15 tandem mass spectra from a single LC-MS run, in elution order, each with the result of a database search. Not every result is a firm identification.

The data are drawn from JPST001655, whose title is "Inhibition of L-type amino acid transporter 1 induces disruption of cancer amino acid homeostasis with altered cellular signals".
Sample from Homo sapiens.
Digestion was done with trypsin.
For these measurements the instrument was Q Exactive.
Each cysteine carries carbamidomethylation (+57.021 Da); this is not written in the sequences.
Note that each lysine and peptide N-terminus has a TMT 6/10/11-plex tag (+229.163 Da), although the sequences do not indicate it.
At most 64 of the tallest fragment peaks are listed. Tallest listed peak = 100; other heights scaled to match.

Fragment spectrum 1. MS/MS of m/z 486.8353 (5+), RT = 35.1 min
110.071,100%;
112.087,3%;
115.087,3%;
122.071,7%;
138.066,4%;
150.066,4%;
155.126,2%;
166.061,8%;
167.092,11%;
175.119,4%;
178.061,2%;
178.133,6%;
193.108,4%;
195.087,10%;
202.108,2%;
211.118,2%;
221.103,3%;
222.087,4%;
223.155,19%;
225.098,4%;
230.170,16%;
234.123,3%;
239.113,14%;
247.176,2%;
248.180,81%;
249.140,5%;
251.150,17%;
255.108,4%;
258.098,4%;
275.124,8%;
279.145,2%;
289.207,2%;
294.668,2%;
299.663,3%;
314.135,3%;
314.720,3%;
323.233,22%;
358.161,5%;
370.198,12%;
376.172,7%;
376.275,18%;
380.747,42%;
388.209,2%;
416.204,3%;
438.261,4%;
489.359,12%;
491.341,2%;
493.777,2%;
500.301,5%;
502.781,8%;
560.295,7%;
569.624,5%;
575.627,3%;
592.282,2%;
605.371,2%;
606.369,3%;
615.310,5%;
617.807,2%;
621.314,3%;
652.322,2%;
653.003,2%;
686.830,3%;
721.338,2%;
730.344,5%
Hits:
- THHLHSSS(+79.97)DDEDDRLK (low, 45%)
- T(+79.97)HHLHSSSDDEDDRLK (very low, 20%)
- THHLHS(+79.97)SSDDEDDRLK (very low, 20%)
- THHLHSS(+79.97)SDDEDDRLK (very low, 10%)
These differ only in where the modification sits.
Annotated peaks, assuming the first: {"110.071": "Imm-H", "380.747": "y(4)^2+", "323.233": "y(3)^2+", "376.275": "y(1)", "230.170": "whole tag", "489.359": "y(2)", "502.781": "y(6)^2+", "560.295": "y(7)^2+", "438.261": "y(5)^2+", "112.087": "Imm-R-17", "314.720": "y(3)-17^2+", "493.777": "y(6)-18^2+", "617.807": "y(8)^2+", "652.322": "y(9)-98^2+", "388.209": "internal HHL"}

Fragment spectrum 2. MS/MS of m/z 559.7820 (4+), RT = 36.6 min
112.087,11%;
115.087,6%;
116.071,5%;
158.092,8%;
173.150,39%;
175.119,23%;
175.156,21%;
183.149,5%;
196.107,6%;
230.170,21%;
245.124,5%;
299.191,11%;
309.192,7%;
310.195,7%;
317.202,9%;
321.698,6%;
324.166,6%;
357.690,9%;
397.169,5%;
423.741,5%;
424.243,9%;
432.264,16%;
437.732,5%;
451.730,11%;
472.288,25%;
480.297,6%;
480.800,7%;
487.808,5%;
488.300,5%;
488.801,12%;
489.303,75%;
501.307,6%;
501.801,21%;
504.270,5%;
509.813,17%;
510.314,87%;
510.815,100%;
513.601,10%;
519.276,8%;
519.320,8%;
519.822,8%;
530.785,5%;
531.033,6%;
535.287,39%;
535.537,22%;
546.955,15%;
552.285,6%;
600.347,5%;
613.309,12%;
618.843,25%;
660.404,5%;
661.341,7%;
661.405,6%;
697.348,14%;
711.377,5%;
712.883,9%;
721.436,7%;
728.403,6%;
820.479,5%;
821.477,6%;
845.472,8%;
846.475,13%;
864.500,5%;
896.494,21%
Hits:
- SGS(+79.97)RDSTPSRPAQQPLSR (low, 45%)
- S(+79.97)GSRDSTPSRPAQQPLSR (low, 40%)
- none of these (very low, 15%)
These differ only in where the modification sits.
Annotated peaks, assuming the first: {"535.287": "precursor-98^4+", "618.843": "y(11)^2+", "472.288": "y(4)", "175.119": "y(1)", "535.537": "precursor-98^4+ isotope", "230.170": "whole tag", "896.494": "y(8)", "451.730": "b(7)-98^2+", "112.087": "Imm-R-17", "317.202": "b(1)", "712.883": "y(13)^2+", "357.690": "b(5)-98^2+", "158.092": "y(1)-17", "728.403": "y(6)", "600.347": "y(5)", "245.124": "y(2)-17", "711.377": "y(6)-17"}

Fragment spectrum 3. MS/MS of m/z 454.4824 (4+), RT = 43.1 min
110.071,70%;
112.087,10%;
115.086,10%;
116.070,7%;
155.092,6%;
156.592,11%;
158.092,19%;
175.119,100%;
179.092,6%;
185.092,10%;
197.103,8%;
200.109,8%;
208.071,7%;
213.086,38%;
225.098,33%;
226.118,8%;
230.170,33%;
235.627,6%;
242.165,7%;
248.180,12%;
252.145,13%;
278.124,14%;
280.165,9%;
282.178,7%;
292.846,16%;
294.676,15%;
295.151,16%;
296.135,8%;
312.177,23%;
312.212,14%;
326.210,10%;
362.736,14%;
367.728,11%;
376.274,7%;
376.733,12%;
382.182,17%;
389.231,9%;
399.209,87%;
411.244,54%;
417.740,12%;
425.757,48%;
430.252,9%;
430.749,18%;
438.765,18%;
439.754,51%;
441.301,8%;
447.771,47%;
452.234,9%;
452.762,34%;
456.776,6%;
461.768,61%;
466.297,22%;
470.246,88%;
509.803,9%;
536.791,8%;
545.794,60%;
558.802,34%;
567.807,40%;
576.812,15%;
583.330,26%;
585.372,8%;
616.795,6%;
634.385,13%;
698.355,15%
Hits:
- PRPATS(+79.97)TPDLASHR (moderate, 65%)
- PRPAT(+79.97)STPDLASHR (very low, 20%)
- PRPATST(+79.97)PDLASHR (very low, 10%)
These differ only in where the modification sits.
Annotated peaks, assuming the first: {"175.119": "y(1)", "470.246": "y(4)", "399.209": "y(3)", "110.071": "Imm-H", "461.768": "b(7)-98^2+", "411.244": "b(6)-98^2+", "567.807": "b(9)-98^2+", "213.086": "internal PD", "230.170": "whole tag", "225.098": "internal SH", "583.330": "y(5)", "312.177": "y(2)", "466.297": "b(2)-17", "158.092": "y(1)-17", "382.182": "y(3)-17", "295.151": "y(2)-17", "698.355": "y(6)", "278.124": "internal ASH-18", "634.385": "b(4)-17", "376.733": "b(5)^2+", "156.592": "y(2)^2+", "367.728": "b(5)-18^2+", "112.087": "Imm-R-17", "326.210": "b(4)^2+", "185.092": "internal PD-28", "452.234": "y(4)-18", "296.135": "internal ASH", "200.109": "y(3)^2+", "197.103": "internal SH-28", "242.165": "b(2)^2+", "282.178": "b(3)-17^2+", "616.795": "b(9)^2+", "235.627": "y(4)^2+"}

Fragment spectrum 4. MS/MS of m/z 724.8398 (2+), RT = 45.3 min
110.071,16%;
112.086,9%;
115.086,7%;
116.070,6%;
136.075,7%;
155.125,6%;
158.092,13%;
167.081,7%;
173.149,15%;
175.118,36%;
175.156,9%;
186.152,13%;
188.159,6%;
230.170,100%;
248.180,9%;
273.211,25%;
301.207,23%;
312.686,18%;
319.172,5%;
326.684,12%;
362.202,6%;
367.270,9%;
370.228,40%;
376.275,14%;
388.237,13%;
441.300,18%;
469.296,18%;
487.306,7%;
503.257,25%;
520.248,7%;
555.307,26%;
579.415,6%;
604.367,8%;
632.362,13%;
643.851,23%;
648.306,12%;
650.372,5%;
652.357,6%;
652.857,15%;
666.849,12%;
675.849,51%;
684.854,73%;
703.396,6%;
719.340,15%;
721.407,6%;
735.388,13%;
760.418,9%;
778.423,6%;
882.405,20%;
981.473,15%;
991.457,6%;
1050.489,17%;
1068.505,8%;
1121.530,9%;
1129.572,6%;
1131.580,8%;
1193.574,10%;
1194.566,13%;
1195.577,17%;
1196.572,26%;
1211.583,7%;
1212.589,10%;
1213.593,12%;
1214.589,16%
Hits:
- AS(+79.97)VYAGAGGSGSR (very high, 99%)
Annotated peaks: {"230.170": "whole tag", "675.849": "precursor-98^2+", "370.228": "b(2)-98", "175.118": "y(1)", "273.211": "a(1)", "301.207": "b(1)", "882.405": "y(10)", "469.296": "b(3)-98", "1050.489": "y(12)-98", "981.473": "y(11)", "719.340": "y(9)", "158.092": "y(1)-17", "632.362": "b(4)-98", "648.306": "y(8)", "760.418": "b(6)-98", "112.086": "Imm-R-17", "136.075": "Imm-Y", "520.248": "y(6)", "703.396": "b(5)-98", "319.172": "y(3)"}

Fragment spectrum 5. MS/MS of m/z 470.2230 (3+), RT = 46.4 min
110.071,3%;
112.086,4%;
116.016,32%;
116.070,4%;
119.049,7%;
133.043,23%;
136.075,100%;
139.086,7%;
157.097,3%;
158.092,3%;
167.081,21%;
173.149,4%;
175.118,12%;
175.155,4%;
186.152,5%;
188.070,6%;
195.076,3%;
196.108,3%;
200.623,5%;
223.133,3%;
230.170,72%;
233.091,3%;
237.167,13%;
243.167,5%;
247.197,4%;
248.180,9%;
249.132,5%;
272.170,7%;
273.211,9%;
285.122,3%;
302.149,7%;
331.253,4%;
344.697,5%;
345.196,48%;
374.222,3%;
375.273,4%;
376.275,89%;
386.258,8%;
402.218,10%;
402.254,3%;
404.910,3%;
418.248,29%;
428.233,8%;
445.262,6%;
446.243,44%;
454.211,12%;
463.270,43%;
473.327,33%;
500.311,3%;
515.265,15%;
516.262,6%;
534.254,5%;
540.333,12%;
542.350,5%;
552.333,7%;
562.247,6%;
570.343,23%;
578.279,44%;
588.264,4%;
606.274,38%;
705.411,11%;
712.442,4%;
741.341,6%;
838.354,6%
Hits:
- DTCYS(+79.97)PK (very high, 99%)
Annotated peaks: {"136.075": "Imm-Y", "376.275": "y(1)", "230.170": "whole tag", "345.196": "b(1)", "446.243": "b(2)", "578.279": "a(3)", "606.274": "b(3)", "473.327": "y(2)", "418.248": "a(2)", "133.043": "Imm-C(cam)", "237.167": "y(2)^2+", "705.411": "y(4)-98", "428.233": "b(2)-18", "838.354": "b(5)-98", "542.350": "y(3)-98", "588.264": "b(3)-18"}

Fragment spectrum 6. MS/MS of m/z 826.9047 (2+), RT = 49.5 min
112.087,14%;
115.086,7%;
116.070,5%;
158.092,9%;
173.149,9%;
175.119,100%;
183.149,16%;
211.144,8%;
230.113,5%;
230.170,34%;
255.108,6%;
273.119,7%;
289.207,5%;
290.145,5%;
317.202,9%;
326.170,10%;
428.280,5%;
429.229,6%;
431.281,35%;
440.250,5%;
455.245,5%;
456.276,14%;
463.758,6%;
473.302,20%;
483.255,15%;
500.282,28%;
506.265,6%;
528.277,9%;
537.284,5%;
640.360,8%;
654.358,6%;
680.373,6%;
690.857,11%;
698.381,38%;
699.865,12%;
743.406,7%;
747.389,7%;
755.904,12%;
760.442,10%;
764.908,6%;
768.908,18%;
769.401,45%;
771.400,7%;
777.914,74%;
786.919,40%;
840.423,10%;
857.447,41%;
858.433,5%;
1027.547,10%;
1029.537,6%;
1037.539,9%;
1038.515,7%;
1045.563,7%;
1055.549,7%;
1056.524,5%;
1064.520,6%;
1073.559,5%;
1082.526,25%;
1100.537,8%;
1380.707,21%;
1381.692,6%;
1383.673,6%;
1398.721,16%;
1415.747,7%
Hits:
- SRPSMS(+79.97)PTPLDR (very high, 99%)
Annotated peaks: {"175.119": "y(1)", "777.914": "precursor-98^2+", "857.447": "b(6)-98", "698.381": "y(6)", "230.170": "whole tag", "500.282": "y(4)", "1082.526": "y(10)-98", "1380.707": "b(11)-98", "473.302": "b(2)", "183.149": "internal PL-28", "483.255": "y(4)-17", "112.087": "Imm-R-17", "456.276": "b(2)-17", "690.857": "b(11)-98^2+", "326.170": "internal PLD", "528.277": "b(8)-98^2+", "317.202": "b(1)", "158.092": "y(1)-17", "211.144": "internal PL", "640.360": "b(4)-17", "771.400": "b(5)-17", "1055.549": "b(8)-98", "273.119": "y(2)-17", "680.373": "y(6)-18", "429.229": "b(6)-98^2+", "289.207": "a(1)", "290.145": "y(2)"}

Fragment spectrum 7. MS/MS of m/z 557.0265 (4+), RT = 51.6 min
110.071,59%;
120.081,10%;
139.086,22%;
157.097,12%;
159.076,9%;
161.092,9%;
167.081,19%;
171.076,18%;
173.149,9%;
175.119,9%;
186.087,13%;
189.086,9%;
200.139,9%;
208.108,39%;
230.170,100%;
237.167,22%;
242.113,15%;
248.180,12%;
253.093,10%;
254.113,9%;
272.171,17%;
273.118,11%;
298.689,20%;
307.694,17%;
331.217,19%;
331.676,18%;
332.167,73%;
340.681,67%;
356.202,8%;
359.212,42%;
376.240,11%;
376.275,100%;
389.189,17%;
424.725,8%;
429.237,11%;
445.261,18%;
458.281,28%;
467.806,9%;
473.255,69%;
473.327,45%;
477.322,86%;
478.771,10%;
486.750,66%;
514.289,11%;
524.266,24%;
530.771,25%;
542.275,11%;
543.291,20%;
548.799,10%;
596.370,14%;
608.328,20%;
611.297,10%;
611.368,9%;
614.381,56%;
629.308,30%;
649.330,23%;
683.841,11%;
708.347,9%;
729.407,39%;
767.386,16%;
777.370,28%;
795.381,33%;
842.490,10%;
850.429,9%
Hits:
- ENSS(+79.97)PSVTSANLDHTK (low, 60%)
- ENS(+79.97)SPSVTSANLDHTK (very low, 30%)
These differ only in where the modification sits.
Annotated peaks, assuming the first: {"230.170": "whole tag", "376.275": "y(1)", "477.322": "y(2)", "473.255": "b(2)", "110.071": "Imm-H", "614.381": "y(3)", "359.212": "b(1)", "729.407": "y(4)", "629.308": "b(4)-98", "608.328": "y(9)^2+", "298.689": "y(3)-18^2+", "331.217": "a(1)", "171.076": "internal TS-18", "445.261": "a(2)", "307.694": "y(3)^2+", "596.370": "y(3)-18", "186.087": "internal AN", "542.275": "b(3)-18", "514.289": "y(7)^2+", "273.118": "internal SAN", "478.771": "y(6)^2+", "842.490": "y(5)", "253.093": "internal DH", "548.799": "y(8)-18^2+", "161.092": "internal TS-28", "159.076": "internal SA", "189.086": "internal TS", "356.202": "y(4)-18^2+"}

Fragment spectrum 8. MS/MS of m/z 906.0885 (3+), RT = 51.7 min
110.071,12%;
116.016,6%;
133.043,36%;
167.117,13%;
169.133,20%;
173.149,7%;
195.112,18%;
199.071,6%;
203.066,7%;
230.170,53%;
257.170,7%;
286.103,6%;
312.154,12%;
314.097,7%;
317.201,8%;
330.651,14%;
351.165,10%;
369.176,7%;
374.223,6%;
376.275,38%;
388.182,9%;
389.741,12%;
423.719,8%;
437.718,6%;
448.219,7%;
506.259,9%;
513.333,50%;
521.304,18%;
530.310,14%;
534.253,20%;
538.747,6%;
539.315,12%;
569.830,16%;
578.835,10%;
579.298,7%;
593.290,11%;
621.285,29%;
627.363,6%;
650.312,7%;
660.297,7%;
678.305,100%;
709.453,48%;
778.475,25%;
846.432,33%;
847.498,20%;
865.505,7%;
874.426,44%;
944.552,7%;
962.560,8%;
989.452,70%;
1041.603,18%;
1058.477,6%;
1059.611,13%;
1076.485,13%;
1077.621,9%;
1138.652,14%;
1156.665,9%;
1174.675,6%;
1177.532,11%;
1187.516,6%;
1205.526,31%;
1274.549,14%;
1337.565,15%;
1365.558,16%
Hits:
- SGCSGPVDSECPPPPSS(+79.97)PVHK (very high, 99%)
Annotated peaks: {"678.305": "b(5)", "989.452": "b(8)", "230.170": "whole tag", "513.333": "y(2)", "709.453": "y(4)", "874.426": "b(7)", "376.275": "y(1)", "133.043": "Imm-C(cam)", "846.432": "a(7)", "1205.526": "b(10)", "621.285": "b(4)", "778.475": "y(5)-98", "534.253": "b(3)", "195.112": "internal PP", "1365.558": "b(11)", "1337.565": "a(11)", "530.310": "y(8)-98^2+", "1076.485": "b(9)", "1059.611": "y(8)-98", "167.117": "internal PP-28", "312.154": "internal PVD", "110.071": "Imm-H", "389.741": "y(5)-98^2+", "1177.532": "a(10)", "593.290": "a(4)", "578.835": "y(9)-98^2+", "506.259": "a(3)", "1156.665": "y(9)-98", "962.560": "y(7)-98", "317.201": "b(1)", "203.066": "internal DS", "579.298": "y(8)^2+", "257.170": "y(2)^2+", "650.312": "a(5)", "660.297": "b(5)-18", "369.176": "internal GPVD", "865.505": "y(6)-98", "627.363": "y(10)-98^2+", "1058.477": "b(9)-18", "374.223": "b(2)", "1187.516": "b(10)-18"}

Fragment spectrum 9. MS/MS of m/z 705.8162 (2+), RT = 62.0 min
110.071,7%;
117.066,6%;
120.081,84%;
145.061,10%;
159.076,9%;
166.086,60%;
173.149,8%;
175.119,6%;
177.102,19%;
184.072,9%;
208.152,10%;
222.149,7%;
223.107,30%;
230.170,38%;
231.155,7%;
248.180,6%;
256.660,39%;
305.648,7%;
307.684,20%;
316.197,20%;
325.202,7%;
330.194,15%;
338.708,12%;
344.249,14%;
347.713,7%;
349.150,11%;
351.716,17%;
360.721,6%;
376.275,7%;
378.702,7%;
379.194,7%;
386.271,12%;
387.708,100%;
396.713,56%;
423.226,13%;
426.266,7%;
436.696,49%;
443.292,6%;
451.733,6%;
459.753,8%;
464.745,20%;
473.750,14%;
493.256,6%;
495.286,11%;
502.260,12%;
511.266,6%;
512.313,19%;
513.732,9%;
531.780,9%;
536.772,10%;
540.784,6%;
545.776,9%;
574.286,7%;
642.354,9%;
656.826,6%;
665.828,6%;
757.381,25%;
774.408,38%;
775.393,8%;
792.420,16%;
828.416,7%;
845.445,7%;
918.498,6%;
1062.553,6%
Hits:
- RGS(+79.97)FDATGSGF (very high, 99%)
Annotated peaks: {"387.708": "b(5)-98^2+", "120.081": "Imm-F", "166.086": "y(1)", "436.696": "b(5)^2+", "774.408": "b(5)-98", "230.170": "whole tag", "223.107": "y(2)", "512.313": "b(3)-98", "473.750": "b(7)-98^2+", "423.226": "b(6)-98^2+", "386.271": "b(1)", "502.260": "b(8)-98^2+", "349.150": "y(4)-18", "145.061": "internal GS", "513.732": "b(7)-18^2+", "545.776": "b(9)-98^2+", "159.076": "internal TG", "426.266": "b(2)-17", "845.445": "b(6)-98", "574.286": "b(10)-98^2+", "656.826": "precursor-98^2+", "443.292": "b(2)", "117.066": "internal GS-28"}

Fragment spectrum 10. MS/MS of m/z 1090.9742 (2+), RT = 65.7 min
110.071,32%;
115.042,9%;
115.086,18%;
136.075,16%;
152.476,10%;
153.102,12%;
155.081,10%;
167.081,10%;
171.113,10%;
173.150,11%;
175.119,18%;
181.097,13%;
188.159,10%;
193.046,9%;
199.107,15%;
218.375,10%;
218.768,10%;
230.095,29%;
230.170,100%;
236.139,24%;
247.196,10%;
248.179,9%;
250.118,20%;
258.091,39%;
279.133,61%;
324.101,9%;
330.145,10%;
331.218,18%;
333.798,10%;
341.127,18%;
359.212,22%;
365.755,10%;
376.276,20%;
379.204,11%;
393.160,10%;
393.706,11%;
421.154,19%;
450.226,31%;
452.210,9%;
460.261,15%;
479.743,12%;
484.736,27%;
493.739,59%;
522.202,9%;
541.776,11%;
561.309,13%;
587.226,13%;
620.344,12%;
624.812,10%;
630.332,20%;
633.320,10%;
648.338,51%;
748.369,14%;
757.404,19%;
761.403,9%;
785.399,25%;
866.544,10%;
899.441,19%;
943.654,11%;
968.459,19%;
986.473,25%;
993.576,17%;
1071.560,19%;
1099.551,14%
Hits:
- ETTSHNSLTT(+79.97)PCYTPY (moderate, 75%)
- ETTSHNSLT(+79.97)TPCYTPY (very low, 15%)
- ETTSHNSLTTPCYT(+79.97)PY (very low, 5%)
These differ only in where the modification sits.
Annotated peaks, assuming the first: {"230.170": "whole tag", "279.133": "y(2)", "648.338": "b(4)", "110.071": "Imm-H", "986.473": "b(7)", "785.399": "b(5)", "359.212": "b(1)", "630.332": "b(4)-18", "899.441": "b(6)", "757.404": "a(5)", "968.459": "b(7)-18", "1071.560": "a(8)", "421.154": "internal PCY", "331.218": "a(1)", "136.075": "Imm-Y", "460.261": "b(2)", "1099.551": "b(8)", "561.309": "b(3)", "620.344": "a(4)", "522.202": "internal PCYT"}

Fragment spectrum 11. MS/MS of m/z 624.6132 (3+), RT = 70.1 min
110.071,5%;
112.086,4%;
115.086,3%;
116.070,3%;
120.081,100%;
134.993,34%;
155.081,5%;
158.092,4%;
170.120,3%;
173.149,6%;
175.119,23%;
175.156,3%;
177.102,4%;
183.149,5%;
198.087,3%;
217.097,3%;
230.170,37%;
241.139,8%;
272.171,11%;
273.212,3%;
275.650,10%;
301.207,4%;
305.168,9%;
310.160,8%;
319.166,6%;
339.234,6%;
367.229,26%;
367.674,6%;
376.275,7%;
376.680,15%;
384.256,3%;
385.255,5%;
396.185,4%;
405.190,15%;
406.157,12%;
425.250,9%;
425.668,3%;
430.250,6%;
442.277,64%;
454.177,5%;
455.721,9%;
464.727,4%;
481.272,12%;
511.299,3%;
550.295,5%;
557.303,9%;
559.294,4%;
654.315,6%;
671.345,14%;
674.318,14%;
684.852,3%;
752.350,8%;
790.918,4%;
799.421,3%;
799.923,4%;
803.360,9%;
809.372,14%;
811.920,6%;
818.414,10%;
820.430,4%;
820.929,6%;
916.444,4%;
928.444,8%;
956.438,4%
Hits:
- HNSS(+79.97)DGFFNN(+0.98)GPLR (high, 90%)
Annotated peaks: {"120.081": "Imm-F", "442.277": "y(4)", "230.170": "whole tag", "367.229": "b(1)", "175.119": "y(1)", "405.190": "b(6)-98^2+", "376.680": "b(5)-98^2+", "809.372": "b(6)-98", "671.345": "y(6)", "481.272": "b(2)", "818.414": "y(7)", "275.650": "b(3)-18^2+", "557.303": "y(5)", "425.250": "y(4)-17", "752.350": "b(5)-98", "241.139": "b(2)^2+", "654.315": "y(6)-17", "319.166": "b(4)-98^2+", "339.234": "a(1)", "155.081": "internal GP", "454.177": "b(6)^2+", "110.071": "Imm-H", "385.255": "y(3)", "550.295": "b(3)-18", "158.092": "y(1)-17", "956.438": "b(7)-98", "112.086": "Imm-R-17", "425.668": "b(5)^2+"}

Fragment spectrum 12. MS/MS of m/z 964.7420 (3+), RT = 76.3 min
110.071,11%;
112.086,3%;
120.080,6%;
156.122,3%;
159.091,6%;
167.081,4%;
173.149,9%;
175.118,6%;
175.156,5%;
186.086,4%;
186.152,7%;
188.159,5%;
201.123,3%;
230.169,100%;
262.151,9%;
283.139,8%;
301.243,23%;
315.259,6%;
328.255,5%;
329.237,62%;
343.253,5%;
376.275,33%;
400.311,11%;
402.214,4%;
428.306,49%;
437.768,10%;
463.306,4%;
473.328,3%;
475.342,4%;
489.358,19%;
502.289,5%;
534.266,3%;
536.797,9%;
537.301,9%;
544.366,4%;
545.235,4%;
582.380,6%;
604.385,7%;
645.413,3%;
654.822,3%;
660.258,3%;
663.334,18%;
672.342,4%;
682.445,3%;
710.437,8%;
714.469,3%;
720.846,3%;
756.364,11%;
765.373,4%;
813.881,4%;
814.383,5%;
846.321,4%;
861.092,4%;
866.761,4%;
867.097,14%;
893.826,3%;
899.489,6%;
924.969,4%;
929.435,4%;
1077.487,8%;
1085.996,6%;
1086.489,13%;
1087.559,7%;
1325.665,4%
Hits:
- VVPGQFDDADS(+79.97)S(+79.97)DS(+79.97)ENRDLK (high, 90%)
Annotated peaks: {"230.169": "whole tag", "329.237": "b(1)", "428.306": "b(2)", "376.275": "y(1)", "301.243": "a(1)", "489.358": "y(2)", "400.311": "a(2)", "437.768": "y(5)^2+", "537.301": "y(7)-98^2+ isotope", "536.797": "y(7)-98^2+", "283.139": "internal PGQ", "710.437": "b(5)", "604.385": "y(3)", "1087.559": "b(8)", "582.380": "b(4)", "120.080": "Imm-F", "502.289": "y(6)^2+", "186.086": "internal GQ", "545.235": "internal PGQFD", "112.086": "Imm-R-17", "660.258": "internal PGQFDD", "682.445": "a(5)"}

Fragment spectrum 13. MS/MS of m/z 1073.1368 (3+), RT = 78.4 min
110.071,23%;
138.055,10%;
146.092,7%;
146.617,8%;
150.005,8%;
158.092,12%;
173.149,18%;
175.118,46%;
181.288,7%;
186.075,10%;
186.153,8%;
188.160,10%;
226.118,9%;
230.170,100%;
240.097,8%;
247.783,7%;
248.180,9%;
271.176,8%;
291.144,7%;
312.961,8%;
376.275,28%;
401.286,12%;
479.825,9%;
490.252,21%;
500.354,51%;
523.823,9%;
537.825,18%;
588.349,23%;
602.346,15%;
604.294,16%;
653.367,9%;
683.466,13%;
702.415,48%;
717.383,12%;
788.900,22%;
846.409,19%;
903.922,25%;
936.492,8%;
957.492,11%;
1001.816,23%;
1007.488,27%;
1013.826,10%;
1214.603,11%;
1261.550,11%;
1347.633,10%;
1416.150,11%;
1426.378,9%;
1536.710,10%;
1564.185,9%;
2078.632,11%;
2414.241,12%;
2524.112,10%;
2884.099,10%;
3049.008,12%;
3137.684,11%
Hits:
- MENLKEEEDDDSST(+79.97)AS(+79.97)DSDVLIR isolated at M+1 (very low, 35%)
- MENLKEEEDDDS(+79.97)STAS(+79.97)DSDVLIR isolated at M+1 (very low, 25%)
- MENLKEEEDDDSS(+79.97)TAS(+79.97)DSDVLIR isolated at M+1 (very low, 25%)
- MENLKEEEDDDSS(+79.97)T(+79.97)ASDSDVLIR isolated at M+1 (very low, 5%)
These differ only in where the modification sits.
Annotated peaks, assuming the first: {"230.170": "whole tag", "500.354": "y(4)", "702.415": "y(6)", "175.118": "y(1)", "903.922": "b(11)^2+", "788.900": "b(9)^2+", "490.252": "b(2)", "846.409": "b(10)^2+", "537.825": "b(5)^2+", "604.294": "b(3)", "602.346": "b(6)^2+", "717.383": "b(4)", "401.286": "y(3)", "158.092": "y(1)-17", "957.492": "y(9)-98", "271.176": "y(2)-17"}

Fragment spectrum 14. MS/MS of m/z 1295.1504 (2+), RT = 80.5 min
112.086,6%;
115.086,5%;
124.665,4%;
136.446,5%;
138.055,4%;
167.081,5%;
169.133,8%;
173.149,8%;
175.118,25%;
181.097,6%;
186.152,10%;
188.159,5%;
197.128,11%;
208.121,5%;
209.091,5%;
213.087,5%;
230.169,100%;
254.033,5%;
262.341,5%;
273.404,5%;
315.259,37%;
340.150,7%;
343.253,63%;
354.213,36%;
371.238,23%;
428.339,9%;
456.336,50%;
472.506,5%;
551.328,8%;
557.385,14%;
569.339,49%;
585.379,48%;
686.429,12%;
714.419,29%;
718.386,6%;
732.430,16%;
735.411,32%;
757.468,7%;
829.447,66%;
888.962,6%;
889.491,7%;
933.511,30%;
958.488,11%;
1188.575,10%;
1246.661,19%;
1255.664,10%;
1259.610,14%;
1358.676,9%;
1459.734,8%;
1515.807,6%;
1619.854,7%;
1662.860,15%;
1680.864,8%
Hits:
- LLEEN(+0.98)ET(+79.97)EAVTVPTPSPTPVR (high, 90%)
Annotated peaks: {"230.169": "whole tag", "829.447": "b(5)", "343.253": "b(1)", "456.336": "b(2)", "569.339": "y(5)", "585.379": "b(3)", "315.259": "a(1)", "354.213": "y(3)-17", "735.411": "y(7)-18", "933.511": "y(9)-18", "714.419": "b(4)", "175.118": "y(1)", "371.238": "y(3)", "1662.860": "y(16)-98", "557.385": "a(3)", "686.429": "a(4)", "197.128": "internal VP", "958.488": "b(6)", "428.339": "a(2)", "169.133": "internal VP-28", "551.328": "y(5)-18", "112.086": "Imm-R-17"}

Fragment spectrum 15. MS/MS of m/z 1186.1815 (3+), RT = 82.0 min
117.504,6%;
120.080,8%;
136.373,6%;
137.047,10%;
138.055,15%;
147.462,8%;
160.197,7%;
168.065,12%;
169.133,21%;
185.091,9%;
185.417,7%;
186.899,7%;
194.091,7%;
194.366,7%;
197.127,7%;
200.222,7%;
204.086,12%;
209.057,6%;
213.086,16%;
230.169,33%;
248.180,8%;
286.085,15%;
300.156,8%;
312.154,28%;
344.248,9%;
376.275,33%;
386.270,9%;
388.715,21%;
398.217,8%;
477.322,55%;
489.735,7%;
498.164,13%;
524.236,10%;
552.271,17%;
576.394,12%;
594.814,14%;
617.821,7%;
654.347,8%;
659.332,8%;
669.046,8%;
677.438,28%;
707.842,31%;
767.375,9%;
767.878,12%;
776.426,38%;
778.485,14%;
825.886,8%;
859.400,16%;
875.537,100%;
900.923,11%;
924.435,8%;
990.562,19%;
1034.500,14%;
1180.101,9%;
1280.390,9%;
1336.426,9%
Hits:
- RQFDEES(+79.97)LESFS(+79.97)S(+79.97)M(+15.99)PDPVDPTTVTK (very low, 30%)
- RQFDEES(+79.97)LES(+79.97)FS(+79.97)SM(+15.99)PDPVDPTTVTK (very low, 25%)
- RQFDEES(+79.97)LES(+79.97)FSS(+79.97)M(+15.99)PDPVDPTTVTK (very low, 20%)
- RQFDEESLES(+79.97)FS(+79.97)S(+79.97)M(+15.99)PDPVDPTTVTK (very low, 10%)
- none of these (very low, 15%)
These differ only in where the modification sits.
Annotated peaks, assuming the first: {"875.537": "y(6)", "477.322": "y(2)", "776.426": "b(4)", "376.275": "y(1)", "230.169": "whole tag", "677.438": "y(4)", "312.154": "internal DPV", "169.133": "internal PV-28", "388.715": "b(4)^2+", "990.562": "y(7)", "552.271": "b(7)-98^2+", "213.086": "internal PD", "778.485": "y(5)", "1034.500": "b(6)", "576.394": "y(3)", "524.236": "internal PDPVD", "386.270": "b(1)", "185.091": "internal PD-28", "120.080": "Imm-F", "300.156": "internal PTT", "197.127": "internal PV"}